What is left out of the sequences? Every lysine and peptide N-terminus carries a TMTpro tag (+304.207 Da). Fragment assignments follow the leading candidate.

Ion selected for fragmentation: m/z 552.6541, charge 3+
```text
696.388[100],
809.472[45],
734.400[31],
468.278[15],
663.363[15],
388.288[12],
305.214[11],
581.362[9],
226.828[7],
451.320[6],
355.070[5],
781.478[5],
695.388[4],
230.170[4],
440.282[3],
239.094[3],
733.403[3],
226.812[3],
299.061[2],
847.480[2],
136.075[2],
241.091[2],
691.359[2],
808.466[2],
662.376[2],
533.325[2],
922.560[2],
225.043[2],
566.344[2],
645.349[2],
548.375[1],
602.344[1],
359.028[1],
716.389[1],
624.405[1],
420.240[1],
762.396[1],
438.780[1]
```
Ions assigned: [(451.320, "y1+ +K"), (566.344, "y2+ +D"), (663.363, "y3+ +N[Ammonia-loss]"), (734.400, "y4+ +A"), (847.480, "y5+ +I"), (468.278, "b1+ +Y"), (581.362, "b2+ +L"), (696.388, "b3+ +D"), (809.472, "b4+ +L"), (922.560, "b5+ +I"), (645.349, "y3-H2O+"), (716.389, "y4-H2O+"), (440.282, "a1+"), (781.478, "a4+"), (136.075, "imm(Y)"), (305.214, "whole tag")]
Best hit: YLDLIAN[Ammonia-loss]DK - 75%; else something unlisted - 25%
Neutral mass: 1654.940 Da

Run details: The protein sample was treated with trypsin for digestion. MS used: Orbitrap Fusion Lumos.